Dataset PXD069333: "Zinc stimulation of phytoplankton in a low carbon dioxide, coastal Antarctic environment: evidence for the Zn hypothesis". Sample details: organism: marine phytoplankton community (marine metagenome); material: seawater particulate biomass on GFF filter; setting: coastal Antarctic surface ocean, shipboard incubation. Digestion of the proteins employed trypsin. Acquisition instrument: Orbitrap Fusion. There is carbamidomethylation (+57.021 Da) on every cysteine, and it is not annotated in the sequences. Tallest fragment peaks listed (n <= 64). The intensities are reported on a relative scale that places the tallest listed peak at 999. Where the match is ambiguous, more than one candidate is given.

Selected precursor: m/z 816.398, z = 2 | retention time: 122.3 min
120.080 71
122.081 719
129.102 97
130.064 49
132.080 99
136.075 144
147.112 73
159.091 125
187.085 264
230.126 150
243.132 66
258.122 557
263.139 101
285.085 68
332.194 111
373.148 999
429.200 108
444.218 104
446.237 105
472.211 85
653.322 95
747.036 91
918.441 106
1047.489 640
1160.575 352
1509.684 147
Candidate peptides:
- AWDVIETEELNGQK (99%)
Calculated mass: 1630.7839 Da
Share of listed intensity explained: 65%
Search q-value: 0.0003
Order taken from the database: A1-W2, T7-L10, G12-Q13
Marked peaks: 373.148 (b3); 1047.489 (y9); 258.122 (b2); 1160.575 (y10); 230.126 (a2); 159.091 (Imm-W); 332.194 (y3); 918.441 (y8); 446.237 (y4); 444.218 (a4); 129.102 (y1-H2O); 472.211 (b4); 147.112 (y1); 243.132 (int IE)